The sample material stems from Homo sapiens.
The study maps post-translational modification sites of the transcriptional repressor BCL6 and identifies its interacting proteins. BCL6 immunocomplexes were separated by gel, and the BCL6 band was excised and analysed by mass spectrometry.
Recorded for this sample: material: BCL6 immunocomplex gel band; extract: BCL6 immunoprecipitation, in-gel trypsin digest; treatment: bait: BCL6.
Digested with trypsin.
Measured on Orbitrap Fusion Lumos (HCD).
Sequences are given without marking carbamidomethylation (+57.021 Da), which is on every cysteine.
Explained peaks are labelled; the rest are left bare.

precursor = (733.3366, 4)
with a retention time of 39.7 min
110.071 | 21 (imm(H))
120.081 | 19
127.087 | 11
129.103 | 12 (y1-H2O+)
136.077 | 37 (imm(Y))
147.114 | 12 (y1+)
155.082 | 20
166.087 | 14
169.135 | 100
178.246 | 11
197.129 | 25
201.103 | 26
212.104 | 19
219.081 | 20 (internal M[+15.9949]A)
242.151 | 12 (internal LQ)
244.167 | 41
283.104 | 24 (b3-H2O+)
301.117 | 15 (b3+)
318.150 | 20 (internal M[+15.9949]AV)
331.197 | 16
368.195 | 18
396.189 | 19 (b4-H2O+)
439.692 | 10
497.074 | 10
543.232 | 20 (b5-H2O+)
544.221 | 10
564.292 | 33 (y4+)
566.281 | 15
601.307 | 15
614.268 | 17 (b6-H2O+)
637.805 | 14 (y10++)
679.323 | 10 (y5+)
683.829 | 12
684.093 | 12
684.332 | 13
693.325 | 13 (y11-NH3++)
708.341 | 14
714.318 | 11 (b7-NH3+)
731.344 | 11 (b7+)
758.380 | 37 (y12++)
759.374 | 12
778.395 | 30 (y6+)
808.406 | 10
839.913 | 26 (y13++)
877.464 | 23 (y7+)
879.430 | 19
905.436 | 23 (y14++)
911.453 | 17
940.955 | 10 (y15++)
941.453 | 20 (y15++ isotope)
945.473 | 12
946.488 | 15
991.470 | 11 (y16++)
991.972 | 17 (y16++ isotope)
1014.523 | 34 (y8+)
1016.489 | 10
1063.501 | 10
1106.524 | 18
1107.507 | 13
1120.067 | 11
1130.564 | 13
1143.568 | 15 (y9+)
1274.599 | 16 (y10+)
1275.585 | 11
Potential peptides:
1) EGNIM[+15.9949]AVM[+15.9949]ATAMYLQMEHVVDTCRK (99%)
Elemental formula: C121H200N34O40S5
Calculated mass: 2929.3265 Da
Precursor mass error: -3.1 ppm
Intensity explained: 49%
Cleavages seen: 15 of 24
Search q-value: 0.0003
Source protein: B-cell lymphoma 6 protein (BCL6, P41182)
Position in protein: 99-123
Protein's organism: Homo sapiens